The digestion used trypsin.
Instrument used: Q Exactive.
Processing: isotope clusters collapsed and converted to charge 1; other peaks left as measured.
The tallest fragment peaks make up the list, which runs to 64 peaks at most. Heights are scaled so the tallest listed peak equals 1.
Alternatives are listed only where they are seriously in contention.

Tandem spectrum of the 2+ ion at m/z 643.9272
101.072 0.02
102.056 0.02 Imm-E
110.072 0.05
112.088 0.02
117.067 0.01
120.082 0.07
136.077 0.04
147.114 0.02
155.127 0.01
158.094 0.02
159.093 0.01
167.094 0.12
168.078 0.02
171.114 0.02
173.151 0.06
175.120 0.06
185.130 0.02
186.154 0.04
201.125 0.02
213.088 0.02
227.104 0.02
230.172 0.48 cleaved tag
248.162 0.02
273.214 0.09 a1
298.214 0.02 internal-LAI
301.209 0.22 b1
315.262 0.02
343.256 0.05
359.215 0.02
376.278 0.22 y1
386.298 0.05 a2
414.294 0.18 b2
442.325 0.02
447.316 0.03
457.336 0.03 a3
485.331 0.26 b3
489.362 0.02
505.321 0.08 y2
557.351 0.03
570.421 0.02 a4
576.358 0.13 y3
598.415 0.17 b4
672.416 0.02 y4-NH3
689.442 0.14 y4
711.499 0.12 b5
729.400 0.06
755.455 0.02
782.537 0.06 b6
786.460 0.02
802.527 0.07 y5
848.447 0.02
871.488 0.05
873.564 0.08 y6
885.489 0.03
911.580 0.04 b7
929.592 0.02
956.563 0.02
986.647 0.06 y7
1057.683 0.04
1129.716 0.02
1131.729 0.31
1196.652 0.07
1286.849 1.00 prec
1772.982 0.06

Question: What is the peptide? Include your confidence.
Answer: [+229.1629]-ALAILAEK[+229.1629]
Assignment confidence: 99%

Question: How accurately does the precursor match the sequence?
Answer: The mass error is +1.8 ppm, as the calculated m/z is 643.9260.

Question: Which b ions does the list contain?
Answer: b1, b2, b3, b4, b5, b6 and b7.

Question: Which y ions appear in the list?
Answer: y1, y2, y3, y4, y5, y6 and y7.